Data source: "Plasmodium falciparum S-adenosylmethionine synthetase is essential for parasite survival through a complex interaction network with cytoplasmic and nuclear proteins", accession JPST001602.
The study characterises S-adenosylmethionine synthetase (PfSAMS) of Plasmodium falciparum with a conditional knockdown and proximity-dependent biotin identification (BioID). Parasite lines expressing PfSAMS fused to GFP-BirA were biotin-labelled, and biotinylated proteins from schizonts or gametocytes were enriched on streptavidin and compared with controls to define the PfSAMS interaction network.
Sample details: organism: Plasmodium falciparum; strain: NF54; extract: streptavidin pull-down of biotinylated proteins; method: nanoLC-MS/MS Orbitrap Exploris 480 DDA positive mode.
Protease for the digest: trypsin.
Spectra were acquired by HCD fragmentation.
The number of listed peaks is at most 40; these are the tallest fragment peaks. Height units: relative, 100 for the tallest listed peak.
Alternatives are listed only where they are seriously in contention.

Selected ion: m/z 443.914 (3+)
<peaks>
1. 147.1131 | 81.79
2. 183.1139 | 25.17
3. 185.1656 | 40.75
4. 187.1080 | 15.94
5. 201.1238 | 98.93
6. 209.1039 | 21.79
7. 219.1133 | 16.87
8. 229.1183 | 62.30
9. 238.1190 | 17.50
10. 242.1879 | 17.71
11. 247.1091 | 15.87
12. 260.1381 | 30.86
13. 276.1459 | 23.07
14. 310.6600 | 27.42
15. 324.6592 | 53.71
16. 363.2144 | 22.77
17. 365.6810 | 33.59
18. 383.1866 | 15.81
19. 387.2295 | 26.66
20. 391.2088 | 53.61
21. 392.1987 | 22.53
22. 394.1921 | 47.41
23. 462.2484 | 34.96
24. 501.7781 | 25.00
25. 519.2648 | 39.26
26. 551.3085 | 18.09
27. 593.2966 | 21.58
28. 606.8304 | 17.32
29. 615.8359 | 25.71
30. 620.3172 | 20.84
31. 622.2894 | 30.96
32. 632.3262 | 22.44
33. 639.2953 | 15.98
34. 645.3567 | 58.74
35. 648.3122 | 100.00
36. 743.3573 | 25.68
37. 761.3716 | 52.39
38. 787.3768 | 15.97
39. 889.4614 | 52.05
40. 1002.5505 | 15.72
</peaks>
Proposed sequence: VEVIKEEENIK [confident]
Modified residues: none
Chemical formula: C58H100N14O21
Monoisotopic mass: 1328.7187 Da
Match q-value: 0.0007
What each peak is:
147.1131	y1
201.1238	a2
229.1183	b2
242.1879	y2-H2O
501.7781	y8^2
551.3085	y9^2
606.8304	y10-H2O^2
615.8359	y10^2
632.3262	y5
743.3573	y6-H2O
761.3716	y6
889.4614	y7
1002.5505	y8